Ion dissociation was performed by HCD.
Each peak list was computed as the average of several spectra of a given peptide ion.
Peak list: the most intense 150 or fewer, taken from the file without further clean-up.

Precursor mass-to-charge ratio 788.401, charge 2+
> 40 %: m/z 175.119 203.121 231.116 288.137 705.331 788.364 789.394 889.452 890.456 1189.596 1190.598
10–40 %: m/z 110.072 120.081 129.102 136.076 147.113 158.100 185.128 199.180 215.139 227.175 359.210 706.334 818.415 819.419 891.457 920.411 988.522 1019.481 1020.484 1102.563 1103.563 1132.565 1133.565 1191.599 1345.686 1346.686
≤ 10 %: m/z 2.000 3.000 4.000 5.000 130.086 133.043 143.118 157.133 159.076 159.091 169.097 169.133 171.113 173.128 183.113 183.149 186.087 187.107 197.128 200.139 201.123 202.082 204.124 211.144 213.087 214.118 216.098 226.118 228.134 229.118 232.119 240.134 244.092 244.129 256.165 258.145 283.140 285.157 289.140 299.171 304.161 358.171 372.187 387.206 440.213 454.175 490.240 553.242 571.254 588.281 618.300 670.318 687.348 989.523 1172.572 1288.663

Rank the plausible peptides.
MVGVSNVAISQWER [0.99]

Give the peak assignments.
175.119 → y1
304.161 → y2
490.240 → y3
618.300 → y4
705.331 → y5
818.415 → y6
889.452 → y7
988.522 → y8
1102.563 → y9
1189.596 → y10
1288.663 → y11
1345.686 → y12
231.116 → b2
288.137 → b3
387.206 → b4
588.281 → b6
687.348 → b7
1172.572 → y10-NH3
571.254 → b6-NH3
670.318 → b7-NH3
203.121 → a2
359.210 → a4
143.118 → internal VA-CO
157.133 → internal AI-CO
169.097 → internal VS-H2O
171.113 → internal VA
173.128 → internal IS-CO
183.113 → internal IS-H2O
185.128 → internal AI
187.107 → internal VS
201.123 → internal IS
202.082 → internal SN
214.118 → internal NV
216.098 → internal SQ
226.118 → internal GVS-H2O
244.129 → internal GVS
256.165 → internal VGV
285.157 → internal NVA
358.171 → internal GVSN
372.187 → internal SNVA
159.091 → Imm-W
204.124 → a2 isotope
232.119 → b2 isotope
289.140 → b3 isotope
706.334 → y5 isotope
819.419 → y6 isotope
890.456 → y7 isotope
891.457 → y7 2nd isotope
989.523 → y8 isotope
1103.563 → y9 isotope
1190.598 → y10 isotope
1191.599 → y10 2nd isotope
1346.686 → y12 isotope

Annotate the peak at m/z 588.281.
The peak at m/z 588.281 comes from b6, that is, the first 6 residues (MVGVSN), charge 1+.

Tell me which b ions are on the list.
b2, b3, b4, b6 and b7.